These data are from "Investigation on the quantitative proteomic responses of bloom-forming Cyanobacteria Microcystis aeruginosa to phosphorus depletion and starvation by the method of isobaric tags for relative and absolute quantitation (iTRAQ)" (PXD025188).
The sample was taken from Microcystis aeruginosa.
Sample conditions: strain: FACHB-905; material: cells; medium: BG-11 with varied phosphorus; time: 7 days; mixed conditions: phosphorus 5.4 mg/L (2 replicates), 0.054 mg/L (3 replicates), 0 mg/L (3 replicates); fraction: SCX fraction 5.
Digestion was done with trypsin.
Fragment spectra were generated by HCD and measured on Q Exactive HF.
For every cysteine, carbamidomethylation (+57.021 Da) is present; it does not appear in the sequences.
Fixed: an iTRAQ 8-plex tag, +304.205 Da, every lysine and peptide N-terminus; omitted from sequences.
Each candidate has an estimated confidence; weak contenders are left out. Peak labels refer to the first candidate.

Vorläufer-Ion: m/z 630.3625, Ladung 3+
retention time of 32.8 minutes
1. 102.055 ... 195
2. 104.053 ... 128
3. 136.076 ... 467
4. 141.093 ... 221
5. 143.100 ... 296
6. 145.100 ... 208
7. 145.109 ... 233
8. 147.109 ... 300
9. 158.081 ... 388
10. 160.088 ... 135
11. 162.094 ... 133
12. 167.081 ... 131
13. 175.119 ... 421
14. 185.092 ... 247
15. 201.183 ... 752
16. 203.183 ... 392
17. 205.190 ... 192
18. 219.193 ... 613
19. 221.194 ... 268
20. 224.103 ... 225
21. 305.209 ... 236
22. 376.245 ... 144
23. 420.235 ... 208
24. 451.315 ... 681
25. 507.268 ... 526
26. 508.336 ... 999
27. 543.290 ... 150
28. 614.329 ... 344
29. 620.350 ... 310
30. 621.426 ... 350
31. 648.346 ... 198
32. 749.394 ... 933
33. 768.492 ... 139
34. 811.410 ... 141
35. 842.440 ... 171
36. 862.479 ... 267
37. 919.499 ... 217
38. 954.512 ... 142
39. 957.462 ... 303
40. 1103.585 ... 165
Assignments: 451.315 is y1 +K; 508.336 is y2 +G; 621.426 is y3 +L; 768.492 is y4 +F; 507.268 is b2 +SD; 620.350 is b3 +I; 749.394 is b4 +E; 862.479 is b5 +L; 919.499 is b6 +G; 1103.585 is b8-H2O; 102.055 is imm. E; 305.209 is whole tag
Best hit: SDIELGTTFLGK
Assignment confidence: 99%
PTMs: only the fixed ones
Mass error: -5.8 ppm
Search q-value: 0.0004
Taxon: Microcystis aeruginosa
Observed mass: 1888.066 Da
Order not shown by the fragments: S1-D2